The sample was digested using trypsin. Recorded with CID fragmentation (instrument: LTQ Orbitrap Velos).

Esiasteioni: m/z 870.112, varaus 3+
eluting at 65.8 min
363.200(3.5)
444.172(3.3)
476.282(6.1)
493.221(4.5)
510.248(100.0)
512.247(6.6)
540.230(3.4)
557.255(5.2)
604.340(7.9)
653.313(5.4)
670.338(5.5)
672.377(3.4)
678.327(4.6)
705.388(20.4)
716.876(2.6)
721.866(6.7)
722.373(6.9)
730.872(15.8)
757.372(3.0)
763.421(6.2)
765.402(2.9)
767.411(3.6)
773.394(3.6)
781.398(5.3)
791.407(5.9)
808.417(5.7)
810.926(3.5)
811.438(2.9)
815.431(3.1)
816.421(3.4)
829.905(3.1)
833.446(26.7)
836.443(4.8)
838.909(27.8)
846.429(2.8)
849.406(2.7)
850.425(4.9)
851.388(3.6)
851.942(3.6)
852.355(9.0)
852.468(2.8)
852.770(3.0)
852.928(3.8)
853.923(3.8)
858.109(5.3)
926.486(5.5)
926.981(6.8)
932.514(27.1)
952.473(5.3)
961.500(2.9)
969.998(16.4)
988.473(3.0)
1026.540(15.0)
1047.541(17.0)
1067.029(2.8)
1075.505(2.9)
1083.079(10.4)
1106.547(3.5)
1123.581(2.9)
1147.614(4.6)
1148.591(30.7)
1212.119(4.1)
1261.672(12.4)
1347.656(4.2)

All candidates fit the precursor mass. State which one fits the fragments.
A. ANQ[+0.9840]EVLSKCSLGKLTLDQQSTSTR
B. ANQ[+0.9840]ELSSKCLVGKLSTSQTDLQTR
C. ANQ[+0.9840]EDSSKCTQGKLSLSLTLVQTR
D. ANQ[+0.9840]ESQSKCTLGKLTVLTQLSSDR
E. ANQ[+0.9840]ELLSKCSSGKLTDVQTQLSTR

Choice E (ANQ[+0.9840]ELLSKCSSGKLTDVQTQLSTR). b and y ions with a match: 6 for A, 8 for B, 4 for C, 4 for D and 28 for E.

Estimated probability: 0.90
Other candidates: AN[+0.9840]QELLSKCSSGKLTDVQTQLSTR - 0.10
Peak assignments, assuming the first: {"363.200": "y3", "444.172": "b4", "476.282": "y4", "540.230": "b5-NH3", "557.255": "b5", "604.340": "y5", "653.313": "b6-NH3", "670.338": "b6", "705.388": "y6", "721.866": "b14-H2O++", "722.373": "b14-H2O++ isotope", "730.872": "b14++", "757.372": "b7", "765.402": "y21+++", "767.411": "y14++", "781.398": "b15++", "808.417": "y22+++", "810.926": "y15++", "815.431": "y7-H2O", "816.421": "y7-NH3", "829.905": "b16-H2O++", "833.446": "y7", "838.909": "b16++", "846.429": "y23+++", "853.923": "y16-NH3++", "926.486": "y17++", "926.981": "y17++ isotope", "932.514": "y8", "952.473": "b18++", "969.998": "y18++", "988.473": "b9", "1026.540": "y19++", "1047.541": "y9", "1067.029": "b20++", "1075.505": "b10", "1083.079": "y20++", "1148.591": "y10", "1212.119": "y22++", "1261.672": "y11", "1347.656": "b13"}